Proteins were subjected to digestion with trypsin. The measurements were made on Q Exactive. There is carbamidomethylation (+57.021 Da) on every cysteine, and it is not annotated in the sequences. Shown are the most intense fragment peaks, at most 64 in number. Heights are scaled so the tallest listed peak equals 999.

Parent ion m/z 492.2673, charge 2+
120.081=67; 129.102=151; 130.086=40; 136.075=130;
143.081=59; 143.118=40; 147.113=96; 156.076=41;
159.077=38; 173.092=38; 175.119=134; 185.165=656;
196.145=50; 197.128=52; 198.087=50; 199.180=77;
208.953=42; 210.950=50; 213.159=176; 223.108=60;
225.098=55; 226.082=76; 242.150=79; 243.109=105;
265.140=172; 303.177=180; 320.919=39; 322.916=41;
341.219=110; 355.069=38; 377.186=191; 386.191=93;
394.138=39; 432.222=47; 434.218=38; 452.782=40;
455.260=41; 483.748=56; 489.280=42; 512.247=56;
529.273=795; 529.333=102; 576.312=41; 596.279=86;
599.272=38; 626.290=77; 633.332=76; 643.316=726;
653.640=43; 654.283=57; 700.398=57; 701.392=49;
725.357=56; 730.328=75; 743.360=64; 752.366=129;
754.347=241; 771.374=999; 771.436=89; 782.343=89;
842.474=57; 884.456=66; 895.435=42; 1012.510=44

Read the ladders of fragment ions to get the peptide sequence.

Precursor (2+) at m/z 492.2673: neutral mass 982.520 Da.

y ladder, read from the C-terminal end, beginning with water plus a proton (19.018):
y1 175.119: +156.101 = R
y? 303.177: +128.058 = a gap, perhaps Q, or A + G
y? 432.222: +129.045 = E
y? 529.273: +97.051 = P
y? 643.316: +114.043 = N
y? 771.374: +128.058 = Q
y? 884.456: +113.082 = L/I
From: last y ion; to: whole peptide (MH+); difference: 99.07 = V

Here is the b series, read from the N-terminus and starting from a proton (1.007):
b2 213.159: +212.152 = a gap, perhaps L/I + V
b3 341.219: +128.060 = Q
b4 455.260: +114.041 = N

Combined: VLQNPE(128.058 Da)R. These steps give only the mass of each gap. Any L could be I.

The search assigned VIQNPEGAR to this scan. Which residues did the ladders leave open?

GA weighs 128.059, for the gap of 128.058.
Calculated mass 982.520 Da; observed 982.520 Da.

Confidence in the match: 99%
Assignments: 175.119 = y1 | 185.165 = a2 | 213.159 = b2 | 242.150 = internal IQ | 243.109 = internal QN | 265.140 = y5^2+ | 303.177 = y3 | 341.219 = b3 | 377.186 = y7-H2O^2+ | 386.191 = y7^2+ | 432.222 = y4 | 434.218 = y8-NH3^2+ | 455.260 = b4 | 483.748 = p-NH3^2+ | 512.247 = y5-NH3 | 529.273 = y5 | 626.290 = y6-NH3 | 643.316 = y6 | 754.347 = y7-NH3 | 771.374 = y7 | 884.456 = y8